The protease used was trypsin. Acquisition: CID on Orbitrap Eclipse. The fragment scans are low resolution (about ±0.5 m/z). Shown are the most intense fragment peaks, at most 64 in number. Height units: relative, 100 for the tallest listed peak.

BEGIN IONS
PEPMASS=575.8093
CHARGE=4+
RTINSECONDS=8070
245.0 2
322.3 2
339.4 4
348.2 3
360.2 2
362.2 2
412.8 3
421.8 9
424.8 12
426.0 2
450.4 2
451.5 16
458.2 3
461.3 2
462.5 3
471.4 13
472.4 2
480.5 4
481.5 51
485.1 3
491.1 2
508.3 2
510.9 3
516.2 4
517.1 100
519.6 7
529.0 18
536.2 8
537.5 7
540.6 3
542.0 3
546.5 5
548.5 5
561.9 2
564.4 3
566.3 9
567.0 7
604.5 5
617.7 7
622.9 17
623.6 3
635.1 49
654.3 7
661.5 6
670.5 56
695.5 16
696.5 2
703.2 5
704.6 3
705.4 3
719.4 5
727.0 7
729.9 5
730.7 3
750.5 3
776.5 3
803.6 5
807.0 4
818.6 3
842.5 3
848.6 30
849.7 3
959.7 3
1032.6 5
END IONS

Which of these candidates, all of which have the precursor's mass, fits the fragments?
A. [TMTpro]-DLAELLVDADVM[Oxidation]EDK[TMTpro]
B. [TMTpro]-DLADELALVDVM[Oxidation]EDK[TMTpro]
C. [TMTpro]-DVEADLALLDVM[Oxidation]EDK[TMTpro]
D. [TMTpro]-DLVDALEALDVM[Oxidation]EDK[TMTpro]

Select B ([TMTpro]-DLADELALVDVM[Oxidation]EDK[TMTpro]).

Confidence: almost certain
Identified fragments:
  517.1 b7^2+
  670.5 y9^2+
  481.5 b6^2+
  635.1 y8^2+
  848.6 b5
  529.0 y6^2+
  622.9 b9^2+
  451.5 y1
  695.5 y3
  471.4 y5^2+
  424.8 b5^2+
  421.8 y4^2+
  566.3 y2
  604.5 b3
  548.5 y2-H2O
  719.4 b4
  1032.6 b7
  842.5 y4
  849.7 b5 iso1
  696.5 y3 iso1